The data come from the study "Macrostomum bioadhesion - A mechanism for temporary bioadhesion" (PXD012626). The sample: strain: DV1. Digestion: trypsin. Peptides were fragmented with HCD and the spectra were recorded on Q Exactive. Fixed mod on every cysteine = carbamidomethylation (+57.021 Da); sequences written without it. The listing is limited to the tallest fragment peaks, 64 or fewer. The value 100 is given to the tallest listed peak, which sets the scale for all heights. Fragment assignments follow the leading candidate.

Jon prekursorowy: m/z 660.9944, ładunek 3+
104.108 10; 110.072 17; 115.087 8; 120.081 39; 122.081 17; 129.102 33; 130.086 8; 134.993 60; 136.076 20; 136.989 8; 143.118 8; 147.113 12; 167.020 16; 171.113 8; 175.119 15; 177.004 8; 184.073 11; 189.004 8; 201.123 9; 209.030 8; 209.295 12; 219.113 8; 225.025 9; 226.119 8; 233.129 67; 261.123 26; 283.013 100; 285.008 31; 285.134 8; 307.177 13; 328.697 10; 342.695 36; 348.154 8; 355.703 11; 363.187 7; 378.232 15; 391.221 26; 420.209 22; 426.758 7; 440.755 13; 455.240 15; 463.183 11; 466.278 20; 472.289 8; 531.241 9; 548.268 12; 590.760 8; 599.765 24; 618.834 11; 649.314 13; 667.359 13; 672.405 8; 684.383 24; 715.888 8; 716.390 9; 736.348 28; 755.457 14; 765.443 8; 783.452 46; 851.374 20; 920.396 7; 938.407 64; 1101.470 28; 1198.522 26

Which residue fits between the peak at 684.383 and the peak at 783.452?
Delta = 99.069; match: valine (V) (residue mass 99.068).

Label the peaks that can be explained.
  147.113 y_1
  363.187 y_3
  420.209 y_4
  548.268 y_5
  649.314 y_6
  736.348 y_7
  851.374 y_8
  938.407 y_9
  1101.470 y_10
  1198.522 y_11
  599.765 y_11^2
  466.278 b_4
  307.177 b_5^2
  684.383 b_6
  342.695 b_6^2
  783.452 b_7
  440.755 b_8^2
  129.102 y_1-H2O
  130.086 y_1-NH3
  531.241 y_5-NH3
  920.396 y_9-H2O
  590.760 y_11-H2O^2
  667.359 b_6-NH3
  765.443 b_7-H2O
  755.457 a_7
  143.118 int. AV-CO
  171.113 int. AV
  201.123 int. TV
  219.113 int. FA
  233.129 int. PY-CO
  261.123 int. PY
  285.134 int. HF
  348.154 int. PYS
  455.240 int. VHFA
  463.183 int. PYSD
  110.072 immonium H
  120.081 immonium F
  136.076 immonium Y

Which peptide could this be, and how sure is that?
#1 KTVHFAVPYSDSTQGSEK - very high, 99%

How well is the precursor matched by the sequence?
+1.3 ppm, based on a calculated m/z of 660.9936.

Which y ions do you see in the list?
y1, y3, y4, y5, y6, y7, y8, y9, y10 and y11.

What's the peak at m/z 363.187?
The ion observed at m/z 363.187 is y_3. It represents the last 3 residues (SEK), charge 1+.

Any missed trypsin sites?
1 skipped, after K1.